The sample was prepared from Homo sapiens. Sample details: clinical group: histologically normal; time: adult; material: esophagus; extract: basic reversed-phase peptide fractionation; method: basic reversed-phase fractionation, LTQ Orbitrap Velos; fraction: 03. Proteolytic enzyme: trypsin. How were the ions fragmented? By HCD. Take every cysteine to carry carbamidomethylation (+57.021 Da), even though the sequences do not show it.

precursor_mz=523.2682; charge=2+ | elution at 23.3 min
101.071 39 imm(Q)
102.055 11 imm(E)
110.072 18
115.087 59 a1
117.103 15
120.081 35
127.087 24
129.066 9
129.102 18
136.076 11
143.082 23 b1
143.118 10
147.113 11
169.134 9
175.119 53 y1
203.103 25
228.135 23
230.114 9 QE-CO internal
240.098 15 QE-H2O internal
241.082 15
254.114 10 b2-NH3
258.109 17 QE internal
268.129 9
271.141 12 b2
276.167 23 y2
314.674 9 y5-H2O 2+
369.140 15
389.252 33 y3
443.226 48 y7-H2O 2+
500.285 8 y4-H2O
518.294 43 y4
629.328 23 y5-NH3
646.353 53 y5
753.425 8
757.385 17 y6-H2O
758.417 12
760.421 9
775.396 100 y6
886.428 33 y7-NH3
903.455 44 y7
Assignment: (carb)-VQEQELTR - 0.99
Calculated mass: 1044.5200 Da
Precursor error: +1.8 ppm
From protein: Desmoplakin (DSP, P15924)
Order taken from the database: none